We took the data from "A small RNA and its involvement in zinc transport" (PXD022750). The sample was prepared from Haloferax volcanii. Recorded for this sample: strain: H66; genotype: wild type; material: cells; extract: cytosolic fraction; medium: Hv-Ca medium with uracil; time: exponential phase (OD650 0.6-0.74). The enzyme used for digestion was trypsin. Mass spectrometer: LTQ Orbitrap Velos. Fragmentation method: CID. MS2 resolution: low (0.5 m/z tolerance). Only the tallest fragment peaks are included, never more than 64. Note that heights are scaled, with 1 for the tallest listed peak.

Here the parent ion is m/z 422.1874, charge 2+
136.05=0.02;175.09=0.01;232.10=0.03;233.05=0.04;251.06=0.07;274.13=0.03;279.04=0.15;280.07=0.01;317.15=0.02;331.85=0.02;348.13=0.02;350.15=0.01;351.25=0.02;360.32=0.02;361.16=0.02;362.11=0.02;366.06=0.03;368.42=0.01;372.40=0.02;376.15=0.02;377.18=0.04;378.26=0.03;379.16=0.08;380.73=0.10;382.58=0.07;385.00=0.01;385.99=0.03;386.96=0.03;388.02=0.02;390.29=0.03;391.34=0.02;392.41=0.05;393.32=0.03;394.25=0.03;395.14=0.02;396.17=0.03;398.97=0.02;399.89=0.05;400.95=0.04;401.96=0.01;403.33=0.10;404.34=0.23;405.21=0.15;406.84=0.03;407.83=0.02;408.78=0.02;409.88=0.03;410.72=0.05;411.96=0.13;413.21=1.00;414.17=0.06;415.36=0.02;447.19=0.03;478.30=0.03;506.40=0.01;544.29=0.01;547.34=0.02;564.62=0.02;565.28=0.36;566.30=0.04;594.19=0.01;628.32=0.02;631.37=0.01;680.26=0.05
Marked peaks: {"y2": 232.10, "y3": 379.16, "y4": 478.30, "y5": 565.28, "y6": 680.26, "b2": 279.04, "b3": 366.06, "b4-H2O": 447.19, "a2": 251.06, "prec-H2O²⁺": 413.21, "y5 13C": 566.30}
Putative IDs: {"YDSVM[Oxidation]GR": "99%"}
Elemental formula: C34H54N10O13S
Mass error: +1.2 ppm
Explained intensity: 49%
Backbone bonds with an ion: 5 of 6
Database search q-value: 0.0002
From protein: glyceraldehyde-3-phosphate dehydrogenase (NAD(P)(+)) (phosphorylating) (C498_16269, A0A384LEV9)
Residues: 63-69